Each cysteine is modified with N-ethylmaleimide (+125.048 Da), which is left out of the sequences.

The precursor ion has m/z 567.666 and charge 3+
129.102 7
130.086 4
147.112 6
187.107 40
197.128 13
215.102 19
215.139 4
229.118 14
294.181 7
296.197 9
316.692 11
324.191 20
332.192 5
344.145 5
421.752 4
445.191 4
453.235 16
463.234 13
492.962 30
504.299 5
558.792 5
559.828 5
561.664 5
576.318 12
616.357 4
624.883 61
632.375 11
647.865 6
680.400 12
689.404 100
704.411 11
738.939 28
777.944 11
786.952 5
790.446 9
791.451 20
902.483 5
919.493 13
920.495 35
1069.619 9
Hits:
* (pyro)-ELVELPLRHPQLFK	75%
Neutral mass: 1699.976 Da
Identified fragments:
129.102 y1-H2O
130.086 y1-NH3
147.112 y1
197.128 a2
229.118 int VE
294.181 y2
296.197 a3
316.692 y5++
324.191 b3
453.235 b4
492.962 y12+++
559.828 y9-NH3++
561.664 prec-H2O+++
624.883 y10++
632.375 y5
647.865 b11++
680.400 y11-H2O++
689.404 y11++
704.411 b12++
738.939 y12++
777.944 b13++
1069.619 b9

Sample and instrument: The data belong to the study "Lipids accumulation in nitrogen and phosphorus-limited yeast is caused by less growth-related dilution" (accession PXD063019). The study's record names Yarrowia lipolytica and Rhodotorula toruloides. Proteins were subjected to digestion with trypsin. Fragment ions were generated by HCD.